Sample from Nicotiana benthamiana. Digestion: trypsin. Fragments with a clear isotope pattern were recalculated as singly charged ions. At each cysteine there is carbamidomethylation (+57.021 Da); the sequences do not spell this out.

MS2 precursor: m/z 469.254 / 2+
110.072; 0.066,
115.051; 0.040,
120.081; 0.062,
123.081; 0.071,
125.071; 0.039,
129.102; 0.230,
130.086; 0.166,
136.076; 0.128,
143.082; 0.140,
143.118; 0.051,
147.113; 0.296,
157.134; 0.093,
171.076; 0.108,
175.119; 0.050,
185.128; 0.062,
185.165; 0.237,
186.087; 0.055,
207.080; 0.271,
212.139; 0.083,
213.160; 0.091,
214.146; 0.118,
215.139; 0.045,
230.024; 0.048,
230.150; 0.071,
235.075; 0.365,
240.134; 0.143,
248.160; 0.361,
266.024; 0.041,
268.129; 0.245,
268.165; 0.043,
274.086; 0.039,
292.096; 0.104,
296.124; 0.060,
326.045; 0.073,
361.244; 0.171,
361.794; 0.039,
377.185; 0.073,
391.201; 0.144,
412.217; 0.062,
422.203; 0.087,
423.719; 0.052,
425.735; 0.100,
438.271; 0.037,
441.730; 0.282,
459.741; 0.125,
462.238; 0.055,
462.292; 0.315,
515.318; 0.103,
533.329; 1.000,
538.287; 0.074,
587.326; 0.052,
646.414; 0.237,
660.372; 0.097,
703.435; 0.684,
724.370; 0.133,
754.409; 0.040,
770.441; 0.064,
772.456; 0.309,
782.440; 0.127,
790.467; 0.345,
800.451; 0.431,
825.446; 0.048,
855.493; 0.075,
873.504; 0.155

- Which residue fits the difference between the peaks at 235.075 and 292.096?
  Taking the difference yields 57.021, in agreement with glycine (G), residue mass 57.021.

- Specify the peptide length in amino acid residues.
  It has 9 residues.

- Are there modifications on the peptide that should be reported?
  Yes, the peptide bears oxidation on M1.

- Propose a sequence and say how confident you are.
  1. M(+15.99)SGIATLTK - 0.99

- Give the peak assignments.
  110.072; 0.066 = none,
115.051; 0.040 = none,
120.081; 0.062 = none,
123.081; 0.071 = none,
125.071; 0.039 = none,
129.102; 0.230 = y1-H2O,
130.086; 0.166 = y1-NH3,
136.076; 0.128 = none,
143.082; 0.140 = none,
143.118; 0.051 = none,
147.113; 0.296 = y1,
157.134; 0.093 = IA-CO internal,
171.076; 0.108 = b2-CH4SO,
175.119; 0.050 = none,
185.128; 0.062 = IA internal,
185.165; 0.237 = none,
186.087; 0.055 = none,
207.080; 0.271 = a2,
212.139; 0.083 = none,
213.160; 0.091 = none,
214.146; 0.118 = none,
215.139; 0.045 = TL internal,
230.024; 0.048 = none,
230.150; 0.071 = y2-H2O,
235.075; 0.365 = b2,
240.134; 0.143 = none,
248.160; 0.361 = y2,
266.024; 0.041 = none,
268.129; 0.245 = none,
268.165; 0.043 = none,
274.086; 0.039 = b3-H2O,
292.096; 0.104 = b3,
296.124; 0.060 = none,
326.045; 0.073 = none,
361.244; 0.171 = y3,
361.794; 0.039 = none,
377.185; 0.073 = none,
391.201; 0.144 = none,
412.217; 0.062 = b5-CH4SO,
422.203; 0.087 = none,
423.719; 0.052 = none,
425.735; 0.100 = none,
438.271; 0.037 = none,
441.730; 0.282 = none,
459.741; 0.125 = none,
462.238; 0.055 = none,
462.292; 0.315 = y4,
515.318; 0.103 = y5-H2O,
533.329; 1.000 = y5,
538.287; 0.074 = none,
587.326; 0.052 = none,
646.414; 0.237 = y6,
660.372; 0.097 = none,
703.435; 0.684 = y7,
724.370; 0.133 = none,
754.409; 0.040 = none,
770.441; 0.064 = none,
772.456; 0.309 = y8-H2O,
782.440; 0.127 = none,
790.467; 0.345 = y8,
800.451; 0.431 = none,
825.446; 0.048 = none,
855.493; 0.075 = none,
873.504; 0.155 = none

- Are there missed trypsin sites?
  Count: 0.

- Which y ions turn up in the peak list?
  y1, y2, y3, y4, y5, y6, y7 and y8.

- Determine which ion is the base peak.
  Ion: y5. m/z: 533.329. Corresponds to the last 5 residues (ATLTK), charge 1+.

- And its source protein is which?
  Quinolinate phosphoribosyltransferase [decarboxylating] 1b (QPT1b, A0A1S4DF18, Nicotiana tabacum), residues 150 to 158 (other genes whose proteins hold it: 3).